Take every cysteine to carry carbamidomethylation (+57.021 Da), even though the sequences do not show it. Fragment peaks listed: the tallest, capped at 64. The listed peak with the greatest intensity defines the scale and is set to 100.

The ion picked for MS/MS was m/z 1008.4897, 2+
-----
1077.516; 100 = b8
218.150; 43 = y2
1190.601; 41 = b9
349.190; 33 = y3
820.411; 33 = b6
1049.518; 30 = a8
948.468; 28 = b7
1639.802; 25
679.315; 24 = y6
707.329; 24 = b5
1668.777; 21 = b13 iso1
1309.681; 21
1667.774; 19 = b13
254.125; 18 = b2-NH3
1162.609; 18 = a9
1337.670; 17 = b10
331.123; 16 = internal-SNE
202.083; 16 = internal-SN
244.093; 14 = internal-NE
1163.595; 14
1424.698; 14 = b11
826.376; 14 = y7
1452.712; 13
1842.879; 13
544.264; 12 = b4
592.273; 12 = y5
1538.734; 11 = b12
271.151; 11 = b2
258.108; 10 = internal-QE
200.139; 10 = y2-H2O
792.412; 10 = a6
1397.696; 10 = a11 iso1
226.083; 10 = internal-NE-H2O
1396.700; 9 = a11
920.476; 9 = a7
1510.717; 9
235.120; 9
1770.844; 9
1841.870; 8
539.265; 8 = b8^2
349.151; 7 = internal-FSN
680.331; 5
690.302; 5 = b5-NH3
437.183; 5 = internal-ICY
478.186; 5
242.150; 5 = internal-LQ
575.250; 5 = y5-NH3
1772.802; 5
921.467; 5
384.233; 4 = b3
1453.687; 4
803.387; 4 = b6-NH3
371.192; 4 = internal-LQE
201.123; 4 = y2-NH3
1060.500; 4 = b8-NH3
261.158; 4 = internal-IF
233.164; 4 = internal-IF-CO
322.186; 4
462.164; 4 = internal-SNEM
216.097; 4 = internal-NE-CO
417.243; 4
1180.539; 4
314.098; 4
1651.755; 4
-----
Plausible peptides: {"NRICYLQEIFSNEMAK": "99%"}
PTMs: only the fixed ones
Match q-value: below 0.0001
Precursor neutral mass: 2014.965 Da

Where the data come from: Digestion was done with trypsin. Run on Q Exactive, fragmented with HCD.